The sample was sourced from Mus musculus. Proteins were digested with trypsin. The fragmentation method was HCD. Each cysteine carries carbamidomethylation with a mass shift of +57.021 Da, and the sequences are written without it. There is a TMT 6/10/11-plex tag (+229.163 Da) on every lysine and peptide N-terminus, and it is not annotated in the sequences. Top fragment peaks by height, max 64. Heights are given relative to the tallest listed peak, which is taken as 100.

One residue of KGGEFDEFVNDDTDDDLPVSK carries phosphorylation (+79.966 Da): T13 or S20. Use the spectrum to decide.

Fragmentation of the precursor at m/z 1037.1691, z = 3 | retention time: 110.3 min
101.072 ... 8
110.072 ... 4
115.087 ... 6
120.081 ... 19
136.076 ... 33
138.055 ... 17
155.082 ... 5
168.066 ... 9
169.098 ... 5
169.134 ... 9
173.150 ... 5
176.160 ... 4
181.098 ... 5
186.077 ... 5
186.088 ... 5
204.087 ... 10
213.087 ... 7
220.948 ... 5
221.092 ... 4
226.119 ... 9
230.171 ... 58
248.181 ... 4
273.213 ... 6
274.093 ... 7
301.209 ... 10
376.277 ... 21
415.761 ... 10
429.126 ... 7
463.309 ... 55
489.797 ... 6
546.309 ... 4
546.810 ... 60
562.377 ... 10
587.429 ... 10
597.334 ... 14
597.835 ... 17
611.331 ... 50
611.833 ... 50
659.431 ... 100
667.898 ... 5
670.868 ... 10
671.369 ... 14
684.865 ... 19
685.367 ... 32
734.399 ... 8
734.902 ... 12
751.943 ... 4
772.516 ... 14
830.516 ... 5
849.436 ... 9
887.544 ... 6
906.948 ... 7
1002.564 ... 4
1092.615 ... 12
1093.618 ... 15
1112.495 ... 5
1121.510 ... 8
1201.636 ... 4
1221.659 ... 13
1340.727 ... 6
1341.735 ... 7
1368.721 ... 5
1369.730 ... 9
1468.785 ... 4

KGGEFDEFVNDDT(ph)DDDLPVSK, with T13 as the site. T13 fits y2+ at 463.309, y4+ at 659.431 and y5+ at 772.516; the alternative, S20, fails to.

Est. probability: 0.99
Explained peaks: 659.431 is y4+, 546.810 is b6++, 230.171 is cleaved tag, 463.309 is y2+, 611.331 is b7++, 611.833 is b7++ M+1, 376.277 is y1+, 684.865 is b8++, 120.081 is imm(F), 1093.618 is b6+ M+1, 772.516 is y5+, 1221.659 is b7+, 1092.615 is b6+, 734.902 is b9++ M+1, 415.761 is b4++, 562.377 is y3+, 587.429 is b1+, 1369.730 is b8+ M+1, 734.399 is b9++, 1341.735 is a8+ M+1, 887.544 is y6+, 1340.727 is a8+, 830.516 is b4+, 1368.721 is b8+, 1002.564 is y7+